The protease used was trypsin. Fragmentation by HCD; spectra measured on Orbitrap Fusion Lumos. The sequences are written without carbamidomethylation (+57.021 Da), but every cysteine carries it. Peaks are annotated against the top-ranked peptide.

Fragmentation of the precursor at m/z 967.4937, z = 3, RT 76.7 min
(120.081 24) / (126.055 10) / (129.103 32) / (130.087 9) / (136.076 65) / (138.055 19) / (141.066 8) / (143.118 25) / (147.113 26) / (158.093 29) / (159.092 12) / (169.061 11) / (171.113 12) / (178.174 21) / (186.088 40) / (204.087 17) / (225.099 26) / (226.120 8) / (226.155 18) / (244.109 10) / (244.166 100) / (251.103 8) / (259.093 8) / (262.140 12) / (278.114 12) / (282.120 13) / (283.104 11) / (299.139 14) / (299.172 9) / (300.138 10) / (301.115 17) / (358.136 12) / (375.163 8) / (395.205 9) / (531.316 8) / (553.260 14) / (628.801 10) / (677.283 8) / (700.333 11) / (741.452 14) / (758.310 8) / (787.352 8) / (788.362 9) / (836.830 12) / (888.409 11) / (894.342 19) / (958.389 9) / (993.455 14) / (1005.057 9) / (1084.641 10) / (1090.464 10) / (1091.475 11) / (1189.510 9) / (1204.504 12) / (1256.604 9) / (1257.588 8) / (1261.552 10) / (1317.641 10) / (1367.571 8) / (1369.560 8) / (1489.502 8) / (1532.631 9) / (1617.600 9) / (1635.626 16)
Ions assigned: 147.113: y1 +K, 244.166: y2 +P, 531.316: y5 +TSV, 741.452: y7 +PI, 1084.641: y10 +KNT, 1005.057: y19++, 186.088: b2 +NA, 301.115: b3 +D, 358.136: b4 +G, 129.103: y1-H2O, 130.087: y1-NH3, 226.155: y2-H2O, 169.061: b2-NH3, 283.104: b3-H2O, 158.093: a2, 299.172: int QGL, 136.076: imm Y, 159.092: imm W
Candidates, best first:
- NADGQGWYNLDQGLNGIKNTPITSVPK | 0.90
Molecular formula: C127H198N36O42
Monoisotopic mass: 2899.4464 Da
Share of listed intensity explained: 44%
Bonds covered: 9 of 26
Probably co-isolated: SHGLKPMAFNDGIYYNSDTSFGSFDK/3 at m/z 966.78, with 225.099: b2, 262.140: y2, 282.120: b3, 395.205: b4, 553.260: y5, 700.333: y6, 888.409: y8, 1090.464: y10, 1367.571: y12